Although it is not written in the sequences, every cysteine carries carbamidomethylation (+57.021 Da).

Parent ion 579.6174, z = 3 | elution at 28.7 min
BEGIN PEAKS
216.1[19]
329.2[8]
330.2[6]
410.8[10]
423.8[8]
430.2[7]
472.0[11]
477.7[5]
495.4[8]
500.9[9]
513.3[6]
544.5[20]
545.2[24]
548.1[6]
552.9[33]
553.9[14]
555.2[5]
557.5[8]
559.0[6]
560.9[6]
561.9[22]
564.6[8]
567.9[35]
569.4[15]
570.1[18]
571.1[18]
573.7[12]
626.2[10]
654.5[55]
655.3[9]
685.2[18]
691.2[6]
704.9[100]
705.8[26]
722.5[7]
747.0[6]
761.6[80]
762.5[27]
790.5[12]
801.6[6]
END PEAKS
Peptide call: TNITGYSYEPWHIR
Reliability: high
Formula: C80H113N21O23
Precursor mass error: -0.8 ppm
Order not fixed by the main ion series: T1-N2, Y8-R14
Interpreted peaks: {"b2": 216.1, "b3": 329.2, "b4": 430.2, "y7 2+": 500.9, "y8 2+": 544.5, "precursor-H2O 3+": 573.7, "y9 2+": 626.2, "y10 2+": 654.5, "y11 2+": 704.9, "y12 2+": 761.6}

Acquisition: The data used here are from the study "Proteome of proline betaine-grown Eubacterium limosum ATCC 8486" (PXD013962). Sample: Eubacterium limosum. Sample details: strain: ATCC 8486; material: cells; medium: defined medium with 50 mM proline betaine; treatment: growth substrate proline betaine. Cleavage enzyme: trypsin. Measurements were performed with Orbitrap Fusion as the instrument. Low-resolution MS/MS; allow 0.5 m/z on fragment masses.